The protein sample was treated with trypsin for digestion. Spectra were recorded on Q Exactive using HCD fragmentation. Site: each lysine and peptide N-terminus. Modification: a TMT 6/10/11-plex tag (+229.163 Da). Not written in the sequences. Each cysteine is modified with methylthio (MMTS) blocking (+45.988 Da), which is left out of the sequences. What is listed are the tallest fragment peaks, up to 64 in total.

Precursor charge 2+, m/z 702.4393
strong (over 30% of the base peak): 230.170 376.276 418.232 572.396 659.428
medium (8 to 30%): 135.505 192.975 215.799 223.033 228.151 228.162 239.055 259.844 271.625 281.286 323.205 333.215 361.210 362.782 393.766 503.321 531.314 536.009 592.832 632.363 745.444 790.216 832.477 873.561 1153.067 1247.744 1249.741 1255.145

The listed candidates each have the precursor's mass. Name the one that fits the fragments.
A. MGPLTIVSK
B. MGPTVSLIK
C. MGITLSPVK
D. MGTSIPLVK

C; MGITLSPVK. b and y ions matched: 3 for A, 3 for B, 10 for C and 3 for D.

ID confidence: near certain, 99%
Marked peaks:
  230.170 cleaved tag
  333.215 a1
  361.210 b1
  376.276 y1
  418.232 b2
  503.321 a3
  531.314 b3
  572.396 y3
  632.363 b4
  659.428 y4
  745.444 b5
  832.477 b6
  873.561 y6